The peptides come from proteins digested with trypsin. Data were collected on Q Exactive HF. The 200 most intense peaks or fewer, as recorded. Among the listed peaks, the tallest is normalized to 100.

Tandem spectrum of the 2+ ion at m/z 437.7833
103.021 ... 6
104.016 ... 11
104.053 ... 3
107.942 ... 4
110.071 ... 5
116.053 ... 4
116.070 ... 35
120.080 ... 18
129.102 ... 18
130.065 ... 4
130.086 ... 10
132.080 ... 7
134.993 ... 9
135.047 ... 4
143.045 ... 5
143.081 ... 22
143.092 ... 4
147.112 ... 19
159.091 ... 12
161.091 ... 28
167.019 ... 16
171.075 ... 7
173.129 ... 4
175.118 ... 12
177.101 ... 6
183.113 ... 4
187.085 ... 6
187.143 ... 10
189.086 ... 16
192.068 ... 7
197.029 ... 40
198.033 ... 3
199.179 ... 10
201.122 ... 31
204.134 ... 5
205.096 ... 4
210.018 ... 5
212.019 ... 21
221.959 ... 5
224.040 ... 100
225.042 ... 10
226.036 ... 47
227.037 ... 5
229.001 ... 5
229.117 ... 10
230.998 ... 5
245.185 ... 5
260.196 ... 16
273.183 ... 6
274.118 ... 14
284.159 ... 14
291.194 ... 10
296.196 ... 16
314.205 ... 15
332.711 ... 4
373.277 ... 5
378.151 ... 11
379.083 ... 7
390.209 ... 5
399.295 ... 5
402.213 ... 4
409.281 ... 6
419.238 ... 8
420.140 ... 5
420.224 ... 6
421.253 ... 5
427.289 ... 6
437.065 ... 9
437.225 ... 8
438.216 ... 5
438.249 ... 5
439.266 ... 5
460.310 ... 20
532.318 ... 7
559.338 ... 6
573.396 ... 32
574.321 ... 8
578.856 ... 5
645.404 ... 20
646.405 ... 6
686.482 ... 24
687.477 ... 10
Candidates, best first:
1) STLLSLLK [99%]
PTMs: none
Chemical formula: C40H75N9O12
Bond coverage: 6 of 7
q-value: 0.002
Observed mass: 873.552 Da
Interpreted peaks: 147.112 = y1, 260.196 = y2, 373.277 = y3, 460.310 = y4, 573.396 = y5, 686.482 = y6, 189.086 = b2, 129.102 = y1-H2O, 130.086 = y1-NH3, 171.075 = b2-H2O, 284.159 = b3-H2O, 161.091 = a2, 296.196 = int LLS-H2O, 314.205 = int LLS, 427.289 = int LLSL